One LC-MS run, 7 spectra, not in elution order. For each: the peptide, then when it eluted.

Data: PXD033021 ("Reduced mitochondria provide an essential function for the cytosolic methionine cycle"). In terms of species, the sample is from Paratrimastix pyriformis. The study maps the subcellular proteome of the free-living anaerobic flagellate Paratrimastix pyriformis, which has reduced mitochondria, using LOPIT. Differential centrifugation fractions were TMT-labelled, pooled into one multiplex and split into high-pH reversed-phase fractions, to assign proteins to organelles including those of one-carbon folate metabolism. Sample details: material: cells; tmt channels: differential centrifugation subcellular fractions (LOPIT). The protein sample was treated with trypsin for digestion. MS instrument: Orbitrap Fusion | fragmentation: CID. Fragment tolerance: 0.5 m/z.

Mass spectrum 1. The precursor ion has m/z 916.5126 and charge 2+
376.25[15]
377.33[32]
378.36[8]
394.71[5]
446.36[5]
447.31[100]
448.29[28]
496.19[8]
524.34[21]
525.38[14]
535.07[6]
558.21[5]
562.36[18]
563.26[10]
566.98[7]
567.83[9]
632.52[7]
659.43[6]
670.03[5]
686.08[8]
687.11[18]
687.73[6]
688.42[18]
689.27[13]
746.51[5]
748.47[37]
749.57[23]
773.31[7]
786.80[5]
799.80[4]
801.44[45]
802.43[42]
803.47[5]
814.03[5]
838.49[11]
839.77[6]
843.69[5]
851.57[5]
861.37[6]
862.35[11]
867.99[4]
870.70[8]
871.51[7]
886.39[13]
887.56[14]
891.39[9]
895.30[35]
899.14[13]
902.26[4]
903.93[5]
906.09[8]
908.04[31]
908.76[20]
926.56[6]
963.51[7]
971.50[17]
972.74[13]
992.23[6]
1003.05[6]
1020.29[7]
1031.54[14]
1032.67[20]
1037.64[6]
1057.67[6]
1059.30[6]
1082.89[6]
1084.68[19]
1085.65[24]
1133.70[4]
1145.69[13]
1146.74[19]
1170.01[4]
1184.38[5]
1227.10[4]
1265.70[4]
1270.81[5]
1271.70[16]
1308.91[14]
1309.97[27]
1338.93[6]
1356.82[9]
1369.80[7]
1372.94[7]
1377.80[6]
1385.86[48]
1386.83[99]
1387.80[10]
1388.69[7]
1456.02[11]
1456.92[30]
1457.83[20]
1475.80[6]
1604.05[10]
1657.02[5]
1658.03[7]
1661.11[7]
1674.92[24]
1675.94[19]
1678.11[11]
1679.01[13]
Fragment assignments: 447.31 = y2, 1385.86 = b9, 801.44 = b4, 748.47 = y4, 377.33 = b1, 1456.92 = b10, 448.29 = y2 isotope, 524.34 = b2, 1457.83 = b10 isotope, 1084.68 = b7, 562.36 = y3, 971.50 = b6, 376.25 = y1, 1031.54 = y7, 1145.69 = y8, 378.36 = b1 isotope, 659.43 = a3, 1270.81 = b8
Peptide: [TMT6plex]-FFYNLGLWDAK[TMT6plex]
Match confidence: firm, 99%
RT: 153.7 min

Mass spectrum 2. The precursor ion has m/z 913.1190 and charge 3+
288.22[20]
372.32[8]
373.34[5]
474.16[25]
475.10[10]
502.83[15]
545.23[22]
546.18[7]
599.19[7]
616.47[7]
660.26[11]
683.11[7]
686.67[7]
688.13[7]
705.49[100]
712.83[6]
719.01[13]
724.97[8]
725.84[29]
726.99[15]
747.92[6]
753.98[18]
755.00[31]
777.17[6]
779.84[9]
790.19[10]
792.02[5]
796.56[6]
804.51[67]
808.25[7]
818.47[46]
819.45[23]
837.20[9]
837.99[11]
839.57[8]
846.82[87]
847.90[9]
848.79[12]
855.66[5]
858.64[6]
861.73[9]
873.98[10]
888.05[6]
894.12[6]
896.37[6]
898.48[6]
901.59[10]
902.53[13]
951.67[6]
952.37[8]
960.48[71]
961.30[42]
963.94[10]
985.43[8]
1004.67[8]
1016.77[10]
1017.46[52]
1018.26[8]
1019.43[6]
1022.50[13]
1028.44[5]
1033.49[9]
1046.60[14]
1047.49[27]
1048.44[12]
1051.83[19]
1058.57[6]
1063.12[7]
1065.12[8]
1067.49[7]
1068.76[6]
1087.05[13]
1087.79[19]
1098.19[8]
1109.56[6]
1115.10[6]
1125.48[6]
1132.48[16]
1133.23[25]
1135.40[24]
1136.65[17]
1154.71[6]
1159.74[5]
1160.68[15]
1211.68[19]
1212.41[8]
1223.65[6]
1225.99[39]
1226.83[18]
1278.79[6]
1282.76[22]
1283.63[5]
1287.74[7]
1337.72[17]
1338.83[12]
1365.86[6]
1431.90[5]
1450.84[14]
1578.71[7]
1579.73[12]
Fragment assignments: 705.49 = y5, 846.82 = b13 2+, 960.48 = b15 2+, 1017.46 = b16 2+, 818.47 = y6, 1225.99 = b19 2+, 725.84 = b11 2+, 474.16 = y3, 1135.40 = b8, 819.45 = y6 isotope, 545.23 = y4, 288.22 = y2, 1337.72 = b10, 1132.48 = b18 2+, 1450.84 = b11, 1046.60 = y8, 1022.50 = b7, 1338.83 = b10 isotope, 660.26 = b10-H2O 2+ or b4-NH3, 790.19 = b12 2+, 475.10 = y3 isotope, 546.18 = y4 isotope, 1578.71 = b12, 1287.74 = y10, 951.67 = b15-H2O 2+, 858.64 = y14 2+, 1159.74 = y9
Peptide: [TMT6plex]-TC[Carbamidomethyl]GEEDTLSDLQLEVLC[Carbamidomethyl]AWLR
Match confidence: firm, 99%
RT: 179.9 min

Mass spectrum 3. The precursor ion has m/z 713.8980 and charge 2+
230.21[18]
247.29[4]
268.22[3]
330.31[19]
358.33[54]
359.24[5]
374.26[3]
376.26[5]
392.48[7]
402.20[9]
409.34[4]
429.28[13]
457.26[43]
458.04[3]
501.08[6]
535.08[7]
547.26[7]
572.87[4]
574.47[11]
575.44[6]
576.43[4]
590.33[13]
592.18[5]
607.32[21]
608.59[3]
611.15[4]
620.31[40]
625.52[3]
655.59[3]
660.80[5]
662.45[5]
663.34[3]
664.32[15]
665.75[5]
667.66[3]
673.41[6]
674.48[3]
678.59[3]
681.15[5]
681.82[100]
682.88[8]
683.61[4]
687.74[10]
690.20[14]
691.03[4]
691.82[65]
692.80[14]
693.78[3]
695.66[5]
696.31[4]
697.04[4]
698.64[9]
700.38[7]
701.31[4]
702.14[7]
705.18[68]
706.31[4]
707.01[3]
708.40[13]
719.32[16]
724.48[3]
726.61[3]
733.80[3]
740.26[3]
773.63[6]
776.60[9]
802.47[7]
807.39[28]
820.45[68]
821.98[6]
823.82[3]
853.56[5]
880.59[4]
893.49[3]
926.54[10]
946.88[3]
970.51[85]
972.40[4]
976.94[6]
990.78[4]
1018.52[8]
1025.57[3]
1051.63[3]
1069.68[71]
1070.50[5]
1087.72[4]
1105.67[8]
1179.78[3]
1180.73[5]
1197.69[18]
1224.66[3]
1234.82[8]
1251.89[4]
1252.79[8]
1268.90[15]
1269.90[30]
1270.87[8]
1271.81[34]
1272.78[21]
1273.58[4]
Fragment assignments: 970.51 = y8, 1069.68 = y9, 820.45 = b5, 705.18 = precursor-H2O 2+, 358.33 = b1, 457.26 = b2, 620.31 = b3, 807.39 = y7, 607.32 = y5, 330.31 = a1, 719.32 = b4, 590.33 = y5-NH3, 429.28 = a2, 708.40 = y6, 1252.79 = b9, 1018.52 = b7, 1105.67 = b8, 802.47 = b5-H2O, 1070.50 = y9 isotope, 359.24 = b1 isotope, 409.34 = y3, 1051.63 = y9-H2O, 1224.66 = a9
Peptide: [TMT6plex]-QVYVTPTSFR
Match confidence: firm, 99%
RT: 86.0 min

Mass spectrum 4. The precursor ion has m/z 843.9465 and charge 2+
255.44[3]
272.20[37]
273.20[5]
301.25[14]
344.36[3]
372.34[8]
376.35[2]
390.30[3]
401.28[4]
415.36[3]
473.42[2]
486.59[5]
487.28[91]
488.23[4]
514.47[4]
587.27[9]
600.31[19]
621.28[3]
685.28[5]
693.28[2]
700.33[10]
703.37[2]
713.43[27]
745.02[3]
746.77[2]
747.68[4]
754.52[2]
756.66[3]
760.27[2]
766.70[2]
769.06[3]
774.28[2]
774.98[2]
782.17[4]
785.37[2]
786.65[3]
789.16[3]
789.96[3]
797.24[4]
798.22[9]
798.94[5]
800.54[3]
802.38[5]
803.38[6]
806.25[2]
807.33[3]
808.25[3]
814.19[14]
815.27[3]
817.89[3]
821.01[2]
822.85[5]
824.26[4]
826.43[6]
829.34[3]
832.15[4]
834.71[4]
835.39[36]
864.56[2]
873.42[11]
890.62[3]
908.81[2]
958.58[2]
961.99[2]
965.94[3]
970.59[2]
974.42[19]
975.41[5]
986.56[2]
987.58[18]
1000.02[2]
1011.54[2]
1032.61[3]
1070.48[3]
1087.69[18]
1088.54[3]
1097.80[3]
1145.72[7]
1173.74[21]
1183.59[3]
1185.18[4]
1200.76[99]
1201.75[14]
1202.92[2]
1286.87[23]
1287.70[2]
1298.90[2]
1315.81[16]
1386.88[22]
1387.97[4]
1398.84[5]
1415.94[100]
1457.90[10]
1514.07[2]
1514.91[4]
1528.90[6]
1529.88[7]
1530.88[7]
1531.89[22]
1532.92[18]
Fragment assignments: 1415.94 = b10, 1200.76 = y9, 487.28 = b3, 272.20 = y2, 835.39 = precursor-H2O 2+, 713.43 = b5, 1286.87 = b9, 1386.88 = y11, 1173.74 = b8, 600.31 = b4, 974.42 = y7, 987.58 = b7, 1087.69 = y8, 1315.81 = y10, 1201.75 = y9 isotope, 301.25 = b1, 814.19 = y6, 873.42 = b6, 700.33 = y5, 372.34 = b2, 1398.84 = b10-NH3, 975.41 = y7 isotope, 514.47 = y4, 1387.97 = y11 isotope, 488.23 = b3 isotope, 401.28 = y3, 815.27 = y6 isotope, 1088.54 = y8 isotope, 344.36 = a2, 970.59 = b7-NH3, 1287.70 = b9 isotope
Peptide: [TMT6plex]-AADLLC[Carbamidomethyl]NWLEPR
Match confidence: firm, 99%
RT: 138.1 min

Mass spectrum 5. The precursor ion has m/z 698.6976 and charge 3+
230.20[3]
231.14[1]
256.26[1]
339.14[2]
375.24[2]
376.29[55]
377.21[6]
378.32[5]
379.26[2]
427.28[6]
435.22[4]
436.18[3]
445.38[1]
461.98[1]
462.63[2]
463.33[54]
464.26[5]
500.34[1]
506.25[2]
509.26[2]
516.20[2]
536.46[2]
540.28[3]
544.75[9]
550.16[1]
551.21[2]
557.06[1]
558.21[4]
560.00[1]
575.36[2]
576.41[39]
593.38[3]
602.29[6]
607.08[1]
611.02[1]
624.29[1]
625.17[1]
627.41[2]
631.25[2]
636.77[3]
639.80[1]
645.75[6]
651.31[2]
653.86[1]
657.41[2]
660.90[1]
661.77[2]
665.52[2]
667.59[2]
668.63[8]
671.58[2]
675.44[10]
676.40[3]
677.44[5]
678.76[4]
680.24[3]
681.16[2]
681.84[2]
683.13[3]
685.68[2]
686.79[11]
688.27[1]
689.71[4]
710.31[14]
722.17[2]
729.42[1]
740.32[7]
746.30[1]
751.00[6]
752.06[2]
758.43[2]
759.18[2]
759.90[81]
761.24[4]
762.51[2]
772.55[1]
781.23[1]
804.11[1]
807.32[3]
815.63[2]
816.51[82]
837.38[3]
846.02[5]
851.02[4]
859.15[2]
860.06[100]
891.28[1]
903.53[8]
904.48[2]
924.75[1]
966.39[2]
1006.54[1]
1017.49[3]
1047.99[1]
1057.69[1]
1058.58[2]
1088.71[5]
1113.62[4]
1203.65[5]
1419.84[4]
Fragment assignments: 860.06 = b13 2+, 816.51 = b12 2+, 759.90 = b11 2+, 376.29 = y1, 463.33 = y2, 576.41 = y3, 710.31 = b10 2+, 675.44 = y4, 544.75 = b7 2+, 903.53 = b5, 740.32 = b4, 602.29 = b8 2+, 645.75 = b9 2+, 1203.65 = b8, 464.26 = y2 isotope, 636.77 = b9-H2O 2+, 593.38 = b3, 676.40 = y4 isotope, 1017.49 = b6, 657.41 = y4-H2O, 904.48 = b5 isotope
Peptide: [TMT6plex]-FESFYNADSEVLSK[TMT6plex]
Match confidence: firm, 99%
RT: 123.8 min

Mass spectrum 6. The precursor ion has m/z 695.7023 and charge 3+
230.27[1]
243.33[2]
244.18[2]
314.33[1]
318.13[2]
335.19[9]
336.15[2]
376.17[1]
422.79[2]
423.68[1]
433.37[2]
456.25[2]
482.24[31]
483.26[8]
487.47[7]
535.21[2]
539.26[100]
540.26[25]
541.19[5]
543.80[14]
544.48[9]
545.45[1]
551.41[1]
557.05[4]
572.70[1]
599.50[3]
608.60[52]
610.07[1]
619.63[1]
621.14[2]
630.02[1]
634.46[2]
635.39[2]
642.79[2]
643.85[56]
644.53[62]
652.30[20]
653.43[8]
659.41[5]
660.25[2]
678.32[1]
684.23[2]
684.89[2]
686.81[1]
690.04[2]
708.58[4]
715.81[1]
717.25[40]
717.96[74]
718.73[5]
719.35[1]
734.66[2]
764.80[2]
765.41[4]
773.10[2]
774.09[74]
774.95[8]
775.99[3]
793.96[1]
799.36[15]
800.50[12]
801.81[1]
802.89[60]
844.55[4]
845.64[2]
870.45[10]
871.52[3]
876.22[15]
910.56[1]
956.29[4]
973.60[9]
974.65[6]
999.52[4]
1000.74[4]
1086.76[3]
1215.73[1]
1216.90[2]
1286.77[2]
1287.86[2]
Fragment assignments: 539.26 = y4, 774.09 = b12 2+, 644.53 = b4, 802.89 = b13 2+, 643.85 = b10 2+, 608.60 = b9 2+, 717.25 = b11 2+, 482.24 = y3, 540.26 = y4 isotope, 652.30 = y5, 876.22 = b14 2+, 799.36 = y6, 543.80 = b8 2+, 870.45 = y7, 973.60 = b7, 335.19 = y2, 653.43 = y5 isotope, 483.26 = y3 isotope, 974.65 = b7 isotope, 708.58 = b11-H2O 2+, 999.52 = y8, 844.55 = b6, 557.05 = y9 2+, 871.52 = y7 isotope, 599.50 = b9-H2O 2+, 1086.76 = b8, 845.64 = b6 isotope, 1286.77 = b10, 1215.73 = b9
Peptide: [TMT6plex]-LITSEAELEAFLGFC[Carbamidomethyl]R
Match confidence: firm, 99%
RT: 168.0 min

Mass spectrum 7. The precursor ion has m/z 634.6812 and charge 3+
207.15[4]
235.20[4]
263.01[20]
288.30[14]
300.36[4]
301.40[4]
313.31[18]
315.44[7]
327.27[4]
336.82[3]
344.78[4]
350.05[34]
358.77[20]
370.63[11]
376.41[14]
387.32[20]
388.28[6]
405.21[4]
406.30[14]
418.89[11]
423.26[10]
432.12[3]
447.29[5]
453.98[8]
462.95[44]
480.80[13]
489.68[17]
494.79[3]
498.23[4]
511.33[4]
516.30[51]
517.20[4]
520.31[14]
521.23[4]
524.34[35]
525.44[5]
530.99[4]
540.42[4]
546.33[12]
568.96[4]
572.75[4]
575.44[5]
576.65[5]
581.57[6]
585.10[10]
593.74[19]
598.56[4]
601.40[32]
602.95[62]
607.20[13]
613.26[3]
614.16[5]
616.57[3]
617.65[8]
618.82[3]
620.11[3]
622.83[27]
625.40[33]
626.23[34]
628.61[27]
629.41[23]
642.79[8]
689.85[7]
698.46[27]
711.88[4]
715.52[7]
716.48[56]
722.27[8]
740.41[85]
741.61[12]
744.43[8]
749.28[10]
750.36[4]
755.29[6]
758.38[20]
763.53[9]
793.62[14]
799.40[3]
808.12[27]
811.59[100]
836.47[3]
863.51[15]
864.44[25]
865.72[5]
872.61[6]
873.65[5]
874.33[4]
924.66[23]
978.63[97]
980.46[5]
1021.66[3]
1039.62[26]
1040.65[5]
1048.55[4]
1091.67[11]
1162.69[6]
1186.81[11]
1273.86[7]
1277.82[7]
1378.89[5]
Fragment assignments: 811.59 = y7, 978.63 = b7, 740.41 = y6, 716.48 = b5, 516.30 = b3, 462.95 = y8 2+, 524.34 = y4, 625.40 = y5, 601.40 = a4, 698.46 = b5-H2O, 808.12 = b13 2+, 1039.62 = y9, 864.44 = b14 2+, 924.66 = y8, 263.01 = y4 2+, 387.32 = y3, 358.77 = b5 2+, 758.38 = b12 2+ or y13 2+, 593.74 = y10 2+, 313.31 = y5 2+, 489.68 = b7 2+, 863.51 = b6, 520.31 = y9 2+, 288.30 = y2, 406.30 = y7 2+, 480.80 = b7-H2O 2+, 546.33 = b8 2+, 1091.67 = b8, 1186.81 = y10, 585.10 = y10-H2O 2+, 1277.82 = b10, 1162.69 = b9, 1040.65 = y9 isotope, 1378.89 = b11, 525.44 = y4 isotope, 517.20 = b3 isotope
Peptide: [TMT6plex]-GTQLSFDLADTHVLR
Match confidence: firm, 99%
RT: 107.2 min